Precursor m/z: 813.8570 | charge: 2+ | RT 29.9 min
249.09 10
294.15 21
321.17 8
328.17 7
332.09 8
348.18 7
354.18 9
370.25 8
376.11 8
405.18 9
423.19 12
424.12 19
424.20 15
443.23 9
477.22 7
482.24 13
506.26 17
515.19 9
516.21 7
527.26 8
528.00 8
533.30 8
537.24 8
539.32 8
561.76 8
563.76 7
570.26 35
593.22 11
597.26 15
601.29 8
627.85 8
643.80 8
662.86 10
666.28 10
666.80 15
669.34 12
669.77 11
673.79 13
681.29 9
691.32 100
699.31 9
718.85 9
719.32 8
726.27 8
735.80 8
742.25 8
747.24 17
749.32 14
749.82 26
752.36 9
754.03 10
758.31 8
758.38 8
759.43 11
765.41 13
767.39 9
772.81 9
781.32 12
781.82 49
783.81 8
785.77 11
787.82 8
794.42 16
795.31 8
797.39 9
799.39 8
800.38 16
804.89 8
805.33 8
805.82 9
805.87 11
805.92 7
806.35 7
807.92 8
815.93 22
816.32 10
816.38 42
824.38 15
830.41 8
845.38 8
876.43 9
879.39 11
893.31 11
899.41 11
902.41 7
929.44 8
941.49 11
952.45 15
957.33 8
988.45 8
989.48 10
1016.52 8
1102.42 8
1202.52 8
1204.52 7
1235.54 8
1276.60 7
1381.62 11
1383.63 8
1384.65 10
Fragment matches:
482.24 → y(4)
597.26 → y(5) +D
824.38 → y(7) +NL
952.45 → y(8) +Q
563.76 → y(9)++ +C(+71.04)
1381.62 → y(12) +PGT
691.32 → y(12)++
805.33 → precursor-NH3++
Proposed peptides:
#1 C(+71.04)APGTC(+71.04)QNLDGSYR, probability 90%
PTMs: propionamide on C1 and propionamide on C6
Elemental formula: C65H103N21O24S2
Monoisotopic mass: 1625.6926 Da
Precursor error: +4.2 ppm
Matched intensity: 15%
Bond coverage: 6 of 13
Protein: Fibrillin-1 (FBN1, P35555)
Position in protein: 1984-1997
Species: Homo sapiens
Order taken from the database: C1-A2, P3-T5, N8-L9, G11-R14

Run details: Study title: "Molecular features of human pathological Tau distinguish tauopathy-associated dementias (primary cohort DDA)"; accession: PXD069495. The sample material stems from Homo sapiens. Experimental condition: material: cerebral cortex; clinical group: Alzheimer disease; extract: sarkosyl-insoluble fraction. Enzyme used for proteolysis: trypsin. Instrument | timsTOF Pro.